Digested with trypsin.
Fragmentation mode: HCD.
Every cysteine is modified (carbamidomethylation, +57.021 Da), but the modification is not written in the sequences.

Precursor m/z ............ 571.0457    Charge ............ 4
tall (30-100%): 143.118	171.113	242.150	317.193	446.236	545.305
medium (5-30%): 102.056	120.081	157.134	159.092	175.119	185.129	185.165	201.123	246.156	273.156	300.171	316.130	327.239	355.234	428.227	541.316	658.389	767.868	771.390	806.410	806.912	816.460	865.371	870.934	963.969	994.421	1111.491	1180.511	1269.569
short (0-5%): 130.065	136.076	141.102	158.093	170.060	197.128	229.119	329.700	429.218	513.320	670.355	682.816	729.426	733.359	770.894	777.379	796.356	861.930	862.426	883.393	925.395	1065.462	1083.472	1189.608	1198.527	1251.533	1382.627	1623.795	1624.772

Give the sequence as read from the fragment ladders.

Precursor m/z = 571.0457, charge = 4+, neutral mass = 2280.154 Da.

y ladder (C-terminus first), start = water + proton (19.018):
y1 175.119: +156.101 = R
y2 246.156: +71.037 = A
y3 317.193: +71.037 = A
y4 446.236: +129.043 = E
y5 545.305: +99.069 = V
y6 658.389: +113.084 = L/I
y7 729.426: +71.037 = A
y8 816.460: +87.034 = S
Subtract the last y ion from the whole peptide (MH+): 1464.70 = an open gap

b-ion series, N-terminus onward, starting at 1.007 (a proton):
b2 171.113: +170.106 = a gap (could be A + V, or G + L/I, in either order)
b3 242.150: +71.037 = A
b4 355.234: +113.084 = L/I
b5 541.316: +186.082 = W
b6 670.355: +129.039 = E
b? 1189.608: +519.253 = an open gap
b? 1623.795: +434.187 = an open gap

The complement of y 816.460 lies 276.10 from b 1189.608: a gap (could be E + F, in either order)

Together the steps give <170.106>ALWE<519.253><276.10>SALVEAAR, with each open stretch written as its mass. Any L could be I.

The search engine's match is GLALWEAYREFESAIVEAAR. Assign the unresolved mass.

The gap of 170.106 is GL, calculated 170.106.
The gap of 519.253 is AYRE, calculated 519.244.
The gap of 276.10 is FE, calculated 276.111.
The peptide's calculated mass is 2280.154 Da.

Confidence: 0.99
Explained peaks:
545.305 y5
446.236 y4
143.118 a2
242.150 b3
171.113 b2
317.193 y3
159.092 imm. W
658.389 y6
870.934 y15++
806.912 y14++ iso1
806.410 y14++
120.081 imm. F
175.119 y1
157.134 internal LA-CO
273.156 y5++
355.234 b4
963.969 y16++
767.868 b13-H2O++
102.056 imm. E
246.156 y2
300.171 internal LW
541.316 b5
327.239 a4
428.227 y4-H2O
816.460 y8
316.130 internal WE
185.129 internal LA
201.123 internal VE-CO
771.390 y13++ iso1
1623.795 b14
729.426 y7
229.119 internal VE
770.894 y13++
862.426 y15-NH3++
1189.608 b10
670.355 b6
513.320 a5
861.930 y15-H2O++
329.700 y6++
733.359 b12++
136.076 imm. Y
158.093 y1-NH3